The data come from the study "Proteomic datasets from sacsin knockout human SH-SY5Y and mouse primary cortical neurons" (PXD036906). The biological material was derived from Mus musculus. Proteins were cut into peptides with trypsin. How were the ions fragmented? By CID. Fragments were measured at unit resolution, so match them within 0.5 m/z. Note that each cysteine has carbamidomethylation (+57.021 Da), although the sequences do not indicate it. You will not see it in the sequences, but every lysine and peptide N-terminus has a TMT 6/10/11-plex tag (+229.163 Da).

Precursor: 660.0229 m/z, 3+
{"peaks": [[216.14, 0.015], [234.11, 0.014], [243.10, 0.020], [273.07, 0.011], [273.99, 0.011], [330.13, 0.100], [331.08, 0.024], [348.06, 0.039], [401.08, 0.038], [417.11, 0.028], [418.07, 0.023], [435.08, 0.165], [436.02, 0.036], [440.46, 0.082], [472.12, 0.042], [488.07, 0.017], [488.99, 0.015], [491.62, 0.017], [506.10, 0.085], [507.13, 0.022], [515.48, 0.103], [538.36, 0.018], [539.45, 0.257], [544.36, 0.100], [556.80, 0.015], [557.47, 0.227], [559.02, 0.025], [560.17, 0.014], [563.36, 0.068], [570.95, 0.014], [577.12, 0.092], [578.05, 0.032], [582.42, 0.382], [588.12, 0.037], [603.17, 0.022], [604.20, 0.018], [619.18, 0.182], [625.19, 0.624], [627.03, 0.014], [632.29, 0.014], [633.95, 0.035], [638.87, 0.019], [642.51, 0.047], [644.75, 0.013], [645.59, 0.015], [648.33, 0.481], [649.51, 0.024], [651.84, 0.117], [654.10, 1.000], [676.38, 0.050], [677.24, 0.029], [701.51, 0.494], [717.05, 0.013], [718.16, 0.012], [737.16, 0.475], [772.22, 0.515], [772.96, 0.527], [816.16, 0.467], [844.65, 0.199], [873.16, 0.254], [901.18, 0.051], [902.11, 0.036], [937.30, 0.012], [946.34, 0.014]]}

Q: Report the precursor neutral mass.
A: The m/z less the proton mass (1.00728), all multiplied by 3, is 1977.047 Da.

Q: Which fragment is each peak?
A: 348.06 -> y4, 435.08 -> y5, 506.10 -> y6, 577.12 -> y7, 440.46 -> b6^2+, 539.45 -> b8^2+, 651.84 -> b10^2+, 701.51 -> b11^2+, 737.16 -> b12^2+, 772.22 -> b13^2+, 816.16 -> b14^2+, 844.65 -> b15^2+, 873.16 -> b16^2+, 330.13 -> y4-H2O, 417.11 -> y5-H2O, 619.18 -> y13-H2O^2+, 654.10 -> parent-H2O^3+, 436.02 -> y5 M+1, 507.13 -> y6 M+1, 578.05 -> y7 M+1

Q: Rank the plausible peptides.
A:
  EAPVPRPTPQVAASGGQS (confident)

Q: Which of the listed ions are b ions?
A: b6, b8, b10, b11, b12, b13, b14, b15 and b16.